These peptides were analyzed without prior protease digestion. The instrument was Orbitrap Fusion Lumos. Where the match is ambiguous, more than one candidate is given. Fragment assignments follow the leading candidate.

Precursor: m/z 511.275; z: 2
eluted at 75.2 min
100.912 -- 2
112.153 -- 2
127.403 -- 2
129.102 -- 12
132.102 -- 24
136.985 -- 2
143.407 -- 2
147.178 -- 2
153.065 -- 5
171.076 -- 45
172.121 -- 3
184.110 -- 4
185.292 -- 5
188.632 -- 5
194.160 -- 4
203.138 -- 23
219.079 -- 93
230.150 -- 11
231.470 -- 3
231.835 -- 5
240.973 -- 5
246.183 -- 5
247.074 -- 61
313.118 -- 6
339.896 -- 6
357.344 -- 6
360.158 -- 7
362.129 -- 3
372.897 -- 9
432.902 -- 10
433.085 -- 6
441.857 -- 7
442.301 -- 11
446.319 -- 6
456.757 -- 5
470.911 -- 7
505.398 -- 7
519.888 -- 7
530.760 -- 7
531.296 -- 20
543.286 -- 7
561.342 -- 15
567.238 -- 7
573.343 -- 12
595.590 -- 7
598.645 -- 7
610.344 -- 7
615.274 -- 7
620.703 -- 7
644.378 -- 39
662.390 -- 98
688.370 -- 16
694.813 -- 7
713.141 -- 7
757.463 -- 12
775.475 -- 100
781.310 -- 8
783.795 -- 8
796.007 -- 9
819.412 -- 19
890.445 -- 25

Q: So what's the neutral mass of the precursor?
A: That works out to 1020.535 Da: (m/z − 1.00728) × 2.

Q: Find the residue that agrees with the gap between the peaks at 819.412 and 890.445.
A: Observed difference: 71.033. Matching residue: alanine (A). Residue mass: 71.037.

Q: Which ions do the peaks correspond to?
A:
132.10	y1 +L
203.14	y2 +A
561.34	y5 +KVM
662.39	y6 +T
775.48	y7 +L
247.07	b2 +DM
360.16	b3 +L
688.37	b6 +TKV
819.41	b7 +M
890.45	b8 +A
644.38	y6-H2O
757.46	y7-H2O
219.08	a2
230.15	TK internal
442.30	LTKV internal

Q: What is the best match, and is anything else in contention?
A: DMLTKVMAL
Match confidence: very strong, 99%
Next best: n/a

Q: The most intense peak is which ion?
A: m/z 775.475 corresponds to y7, i.e. the last 7 residues (LTKVMAL), charge 1+.

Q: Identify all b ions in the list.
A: b2, b3, b6, b7 and b8.

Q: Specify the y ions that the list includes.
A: y1, y2, y5, y6 and y7.